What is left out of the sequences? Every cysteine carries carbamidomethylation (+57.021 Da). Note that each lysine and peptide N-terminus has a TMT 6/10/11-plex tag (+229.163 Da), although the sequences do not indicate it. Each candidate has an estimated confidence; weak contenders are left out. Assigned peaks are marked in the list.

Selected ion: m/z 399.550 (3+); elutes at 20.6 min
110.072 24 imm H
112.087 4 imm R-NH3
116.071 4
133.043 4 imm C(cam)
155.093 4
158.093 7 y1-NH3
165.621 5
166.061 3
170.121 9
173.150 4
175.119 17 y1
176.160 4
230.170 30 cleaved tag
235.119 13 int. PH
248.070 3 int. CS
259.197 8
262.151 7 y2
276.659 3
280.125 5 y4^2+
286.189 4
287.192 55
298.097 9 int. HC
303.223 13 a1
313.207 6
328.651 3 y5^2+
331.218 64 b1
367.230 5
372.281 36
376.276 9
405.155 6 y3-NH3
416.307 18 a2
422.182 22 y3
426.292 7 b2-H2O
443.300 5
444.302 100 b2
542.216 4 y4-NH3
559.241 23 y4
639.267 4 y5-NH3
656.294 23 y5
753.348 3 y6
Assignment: TLPPHCSR
Match confidence: 0.90
Molecular formula: C48[13C]4H86N15[15N]O14S
Monoisotopic mass: 1195.6335 Da
Matched intensity: 72%
Bonds covered: 7 of 7
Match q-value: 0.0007
Species: Mus musculus
Precursor neutral mass: 1195.628 Da
Cleavage: one end was not made by the enzyme
Order not shown by the fragments: none

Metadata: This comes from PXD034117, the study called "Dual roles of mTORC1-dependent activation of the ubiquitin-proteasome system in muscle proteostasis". The sample under study is from Mus musculus. Conditions of this sample: material: skeletal muscle. For digestion, trypsin was used. Measurements were performed with Q Exactive HF as the instrument.